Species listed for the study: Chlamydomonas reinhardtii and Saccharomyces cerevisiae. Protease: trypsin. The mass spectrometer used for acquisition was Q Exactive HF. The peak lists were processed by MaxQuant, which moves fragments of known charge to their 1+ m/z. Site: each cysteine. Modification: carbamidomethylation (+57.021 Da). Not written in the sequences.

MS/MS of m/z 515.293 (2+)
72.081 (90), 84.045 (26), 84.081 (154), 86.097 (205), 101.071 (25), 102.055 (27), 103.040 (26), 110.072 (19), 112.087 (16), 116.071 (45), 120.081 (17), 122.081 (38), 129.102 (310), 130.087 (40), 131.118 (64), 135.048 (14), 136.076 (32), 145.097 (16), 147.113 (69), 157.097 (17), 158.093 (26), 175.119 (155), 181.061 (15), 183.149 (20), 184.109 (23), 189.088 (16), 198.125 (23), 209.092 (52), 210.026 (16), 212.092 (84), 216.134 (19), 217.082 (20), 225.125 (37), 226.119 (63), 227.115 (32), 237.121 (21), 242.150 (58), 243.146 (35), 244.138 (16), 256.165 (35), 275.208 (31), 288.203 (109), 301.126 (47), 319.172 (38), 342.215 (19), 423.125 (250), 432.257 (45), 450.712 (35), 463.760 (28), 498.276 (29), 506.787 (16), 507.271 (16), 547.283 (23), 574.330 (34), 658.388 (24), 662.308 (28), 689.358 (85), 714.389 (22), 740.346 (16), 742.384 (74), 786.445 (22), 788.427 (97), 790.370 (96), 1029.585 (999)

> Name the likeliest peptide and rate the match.
- SRQIQELR	very strong, 99%

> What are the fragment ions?
imm E-H2O (84.045), imm L/I (86.097), imm Q (101.071), imm E (102.055), imm R-NH3 (112.087), y1-NH3 (158.093), y1 (175.119), b2-NH3 (227.115), b4++ (243.146), b2 (244.138), y2 (288.203), y5 (658.388), a6 (714.389), b6 (742.384), y6 (786.445), p (1029.585)

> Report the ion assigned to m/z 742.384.
m/z 742.384 is b6: the first 6 residues (SRQIQE), charge 1+.

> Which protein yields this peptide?
Lysine--tRNA ligase, cytoplasmic (KRS1, P15180, Saccharomyces cerevisiae), residues 78 to 85.